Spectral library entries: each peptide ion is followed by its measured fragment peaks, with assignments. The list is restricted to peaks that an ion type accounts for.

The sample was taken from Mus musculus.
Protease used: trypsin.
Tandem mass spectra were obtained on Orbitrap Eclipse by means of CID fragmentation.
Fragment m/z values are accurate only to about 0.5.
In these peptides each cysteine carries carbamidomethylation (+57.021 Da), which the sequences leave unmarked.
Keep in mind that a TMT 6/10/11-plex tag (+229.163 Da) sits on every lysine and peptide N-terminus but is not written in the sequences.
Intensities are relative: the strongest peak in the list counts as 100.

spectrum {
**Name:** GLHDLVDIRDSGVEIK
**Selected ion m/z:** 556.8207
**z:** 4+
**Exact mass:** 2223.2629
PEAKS
868.6|100 b14^2, 326.8|85 b4^2, 579.5|83 b14^3, 730.5|81 y11^2, 376.3|80 y1, 804.0|79 b13^2,
681.0|78 y10^2, 623.5|73 y9^2, 383.4|59 b5^2, 490.4|59 b7^2, 754.5|57 b12^2, 536.6|50 b13^3,
489.3|50 y2, 787.1|41 y12^2, 618.5|32 y3, 844.6|29 y13^2, 432.9|28 b6^2, 503.4|20 b12^3,
617.2|16 b15^3, 377.2|15 y1+i, 400.3|13 b2, 269.2|13 b3^2, 726.3|10 b11^2, 652.2|7 b4,
979.4|4 b7
}
P(correct): 0.99

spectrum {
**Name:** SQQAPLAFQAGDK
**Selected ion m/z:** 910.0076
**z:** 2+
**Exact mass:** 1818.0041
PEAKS
1175.7|100 y9, 644.4|67 b4, 1443.8|59 b12, 573.3|46 b3, 376.3|39 y1, 894.5|34 y6,
1246.6|30 y10, 900.9|24 p-H2O^2, 854.5|22 b6, 965.4|21 y7, 616.2|16 a4, 1072.5|16 b8,
925.4|16 b7, 619.2|15 y4, 1271.6|14 b10, 1200.5|14 b9, 548.3|12 y3, 747.4|11 y5,
545.2|9 a3, 445.2|9 b2, 1374.9|9 y11, 730.2|8 y5-NH3, 855.4|7 b6+i, 1357.7|5 y11-NH3,
491.5|5 y2, 1078.5|4 y8, 1328.6|3 b11, 1426.6|3 b12-NH3, 549.3|3 y3+i, 1425.8|3 b12-H2O,
1247.6|3 y10+i, 966.4|3 y7+i, 1073.5|3 b8+i, 317.2|3 b1, 1228.6|3 y10-H2O, 417.3|2 a2
}
P(correct): 0.99

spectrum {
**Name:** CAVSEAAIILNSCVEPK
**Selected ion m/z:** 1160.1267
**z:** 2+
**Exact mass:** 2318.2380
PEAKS
473.3|100 y2, 1031.4|77 b8, 918.3|70 b7, 1032.5|53 b8+i, 776.3|43 b5, 1288.5|38 y9,
847.3|36 b6, 919.4|35 b7+i, 1062.3|34 y7, 1144.5|31 b9, 560.2|23 b3, 1257.7|23 b10,
474.4|22 y2+i, 1175.5|20 y8, 848.4|20 b6+i, 948.3|18 y6, 602.3|16 y3, 777.4|14 b5+i,
647.2|14 b4, 461.3|13 b2, 861.4|12 y5, 376.3|12 y1, 584.3|11 y3-H2O, 1371.7|11 b11,
1543.7|10 y12, 1401.6|8 y10, 390.1|8 b1, 758.4|7 b5-H2O
}
P(correct): 0.99